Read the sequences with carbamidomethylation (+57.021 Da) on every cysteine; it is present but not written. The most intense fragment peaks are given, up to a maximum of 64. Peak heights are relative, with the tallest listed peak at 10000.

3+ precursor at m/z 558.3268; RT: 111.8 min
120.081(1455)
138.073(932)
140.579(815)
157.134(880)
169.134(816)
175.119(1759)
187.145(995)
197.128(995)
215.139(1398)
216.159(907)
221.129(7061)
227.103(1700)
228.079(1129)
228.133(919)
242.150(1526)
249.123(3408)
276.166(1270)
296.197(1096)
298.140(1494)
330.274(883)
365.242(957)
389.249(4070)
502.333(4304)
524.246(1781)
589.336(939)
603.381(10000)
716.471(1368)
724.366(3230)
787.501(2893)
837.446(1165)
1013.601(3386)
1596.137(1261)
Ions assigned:
- y5, 603.38
- a2, 221.13
- y4, 502.33
- y3, 389.25
- b2, 249.12
- y9, 1013.60
- y7, 787.50
- y1, 175.12
- internal PE, 227.10
- internal LQ, 242.15
- internal APE, 298.14
- Imm-F, 120.08
- internal LT, 215.14
- y6, 716.47
- y2, 276.17
- internal LT-CO, 187.15
- internal LT-H2O, 197.13
- b5, 589.34
- internal QV, 228.13
Matches:
1) TFLQVAPEALTLLTR | confident
Modified residues: none
Chemical formula: C77H129N19O22
Calculated monoisotopic mass: 1671.9560 Da
Explained intensity: 76%
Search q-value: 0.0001
From protein: Fumarate hydratase class I (fumB, Q1D7K8)
Location: 60-74
Species: Myxococcus xanthus

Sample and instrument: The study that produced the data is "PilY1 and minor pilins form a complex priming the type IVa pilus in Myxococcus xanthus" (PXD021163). Organism of origin: Myxococcus xanthus DK 1622. Sample conditions: strain: DK1622 derivative. The protease used was trypsin. Which instrument? Q Exactive.